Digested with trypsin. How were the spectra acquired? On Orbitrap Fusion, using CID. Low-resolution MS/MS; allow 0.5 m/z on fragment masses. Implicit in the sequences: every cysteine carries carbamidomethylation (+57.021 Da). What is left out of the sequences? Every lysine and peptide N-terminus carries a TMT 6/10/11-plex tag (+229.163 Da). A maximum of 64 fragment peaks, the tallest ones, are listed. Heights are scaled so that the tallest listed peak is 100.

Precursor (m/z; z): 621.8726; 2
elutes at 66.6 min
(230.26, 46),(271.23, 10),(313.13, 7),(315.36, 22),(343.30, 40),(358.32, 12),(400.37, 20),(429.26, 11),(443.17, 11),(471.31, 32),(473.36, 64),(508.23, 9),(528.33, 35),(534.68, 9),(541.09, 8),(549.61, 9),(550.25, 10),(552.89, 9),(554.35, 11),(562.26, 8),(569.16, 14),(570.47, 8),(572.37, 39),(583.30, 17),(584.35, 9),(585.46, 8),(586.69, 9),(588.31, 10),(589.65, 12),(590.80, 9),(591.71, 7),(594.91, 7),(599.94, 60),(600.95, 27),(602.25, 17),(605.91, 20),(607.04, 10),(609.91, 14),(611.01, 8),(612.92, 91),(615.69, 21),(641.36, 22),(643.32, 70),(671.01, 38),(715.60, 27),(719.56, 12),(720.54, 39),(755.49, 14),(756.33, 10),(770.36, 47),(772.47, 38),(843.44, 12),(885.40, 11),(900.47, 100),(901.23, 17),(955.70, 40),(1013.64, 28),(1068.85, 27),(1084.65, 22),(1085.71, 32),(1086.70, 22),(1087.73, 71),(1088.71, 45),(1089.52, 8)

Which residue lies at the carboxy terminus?
R (arginine).

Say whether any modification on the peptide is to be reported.
No, nothing to report.

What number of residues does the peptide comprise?
Peptide length = 10 residues.

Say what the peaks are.
772.47  y7
843.44  y8 +A
900.47  y9 +G
343.30  b1 +L
400.37  b2 +G
471.31  b3 +A
572.37  b4 +T
643.32  b5 +A
955.70  b8 +PSQ
271.23  y2-17
583.30  y5-17
755.49  y7-17
554.35  b4-18
315.36  a1
443.17  a3
612.92  prec-18^2+

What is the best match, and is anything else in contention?
LGATAPSQIR [99%]

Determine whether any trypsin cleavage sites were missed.
Missed cleavages: none.

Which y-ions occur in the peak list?
y7, y8 and y9.

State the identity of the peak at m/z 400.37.
Peak at m/z 400.37, assigned b2: the first 2 residues (LG), charge 1+.